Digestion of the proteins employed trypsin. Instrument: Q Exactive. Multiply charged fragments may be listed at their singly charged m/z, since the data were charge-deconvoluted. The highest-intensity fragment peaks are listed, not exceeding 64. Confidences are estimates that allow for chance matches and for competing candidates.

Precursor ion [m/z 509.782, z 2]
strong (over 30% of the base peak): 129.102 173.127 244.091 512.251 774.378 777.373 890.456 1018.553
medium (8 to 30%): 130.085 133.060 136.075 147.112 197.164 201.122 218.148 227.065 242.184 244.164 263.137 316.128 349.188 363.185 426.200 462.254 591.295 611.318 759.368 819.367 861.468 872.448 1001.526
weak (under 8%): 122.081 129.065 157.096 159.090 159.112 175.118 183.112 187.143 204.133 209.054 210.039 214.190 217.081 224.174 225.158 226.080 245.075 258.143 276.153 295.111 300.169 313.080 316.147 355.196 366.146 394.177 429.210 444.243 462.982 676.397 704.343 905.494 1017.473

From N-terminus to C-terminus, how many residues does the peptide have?
Peptide length = 8 residues.

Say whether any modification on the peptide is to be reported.
No, there is none to report.

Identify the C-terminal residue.
K = lysine.

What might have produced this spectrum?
{"KLWEVSEK": "99%"}

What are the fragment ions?
y1 147.11
y2 276.15
y3 363.19
y4 462.25
y5 591.30
y6 777.37
y7 890.46
b2 242.18
b7 872.45
y1-H2O 129.10
y1-NH3 130.09
y2-H2O 258.14
y4-H2O 444.24
y6-H2O 759.37
b2-H2O 224.17
b2-NH3 225.16
a2 214.19
precursor 1018.55
internal EVS 316.15
internal LWE 429.21
Imm-W 159.09

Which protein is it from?
Protochlorophyllide reductase C, chloroplastic (PORC, O48741), residues 389 to 396; the same sequence is also encoded elsewhere (other genes: 1).

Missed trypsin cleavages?
Cleavage was missed after K1, for a total of 1.

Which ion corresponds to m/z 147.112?
What appears at m/z 147.112 is y1, namely the last residue (K), charge 1+.

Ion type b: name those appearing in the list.
b2 and b7.